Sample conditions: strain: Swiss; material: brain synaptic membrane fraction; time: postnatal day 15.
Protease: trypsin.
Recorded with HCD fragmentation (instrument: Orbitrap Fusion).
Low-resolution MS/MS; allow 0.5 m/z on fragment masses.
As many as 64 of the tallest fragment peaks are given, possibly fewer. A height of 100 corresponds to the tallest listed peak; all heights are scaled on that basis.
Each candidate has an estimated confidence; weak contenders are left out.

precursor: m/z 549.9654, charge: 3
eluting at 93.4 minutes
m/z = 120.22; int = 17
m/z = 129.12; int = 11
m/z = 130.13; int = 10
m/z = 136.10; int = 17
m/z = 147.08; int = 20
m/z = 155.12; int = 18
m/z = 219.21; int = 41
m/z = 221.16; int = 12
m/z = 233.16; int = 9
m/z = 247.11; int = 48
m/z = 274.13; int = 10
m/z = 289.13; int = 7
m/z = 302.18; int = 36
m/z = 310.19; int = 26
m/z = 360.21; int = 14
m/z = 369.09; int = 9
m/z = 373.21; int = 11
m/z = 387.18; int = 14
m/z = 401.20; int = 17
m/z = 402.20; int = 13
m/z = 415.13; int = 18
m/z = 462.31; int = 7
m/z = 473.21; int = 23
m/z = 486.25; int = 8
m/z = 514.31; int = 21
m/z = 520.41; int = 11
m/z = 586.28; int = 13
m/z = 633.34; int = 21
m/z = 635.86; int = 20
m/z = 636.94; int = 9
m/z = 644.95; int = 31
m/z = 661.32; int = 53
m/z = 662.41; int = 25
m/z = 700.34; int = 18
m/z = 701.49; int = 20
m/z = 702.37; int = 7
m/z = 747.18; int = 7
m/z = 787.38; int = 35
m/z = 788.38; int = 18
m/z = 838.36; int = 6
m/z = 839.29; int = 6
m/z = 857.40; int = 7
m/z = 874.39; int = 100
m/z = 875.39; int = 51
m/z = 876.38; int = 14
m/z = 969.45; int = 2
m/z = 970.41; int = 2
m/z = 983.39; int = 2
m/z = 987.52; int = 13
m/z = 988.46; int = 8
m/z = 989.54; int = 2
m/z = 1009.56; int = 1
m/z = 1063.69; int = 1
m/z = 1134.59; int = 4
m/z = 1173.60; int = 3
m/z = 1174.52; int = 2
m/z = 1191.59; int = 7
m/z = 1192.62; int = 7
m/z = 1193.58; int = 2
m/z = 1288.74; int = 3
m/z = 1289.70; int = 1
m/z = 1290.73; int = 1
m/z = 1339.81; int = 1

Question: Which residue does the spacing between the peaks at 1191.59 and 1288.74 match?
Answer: The peaks are 97.15 apart, matching proline (P) with residue mass 97.05.

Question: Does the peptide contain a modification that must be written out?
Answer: Negative.

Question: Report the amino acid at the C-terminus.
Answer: K (lysine).

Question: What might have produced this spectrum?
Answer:
#1 VFLPGFLSSNLYYK (0.99)

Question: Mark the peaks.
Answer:
y1	147.08
y2	310.19
y3	473.21
y4	586.28
y5	700.34
y6	787.38
y7	874.39
y8	987.52
y9	1134.59
y10	1191.59
y11	1288.74
y11++	644.95
y12++	701.49
b2	247.11
b3	360.21
b5	514.31
b6	661.32
y1-H2O	129.12
y7-NH3	857.40
y8-H2O	969.45
y10-H2O	1173.60
y11-H2O++	635.86
a2	219.21
a5	486.25
a6	633.34
imm F	120.22
imm Y	136.10
b6 iso1	662.41
y6 iso1	788.38
y7 iso1	875.39
y8 iso1	988.46
y10-H2O iso1	1174.52
y10 iso1	1192.62
y11 iso1	1289.70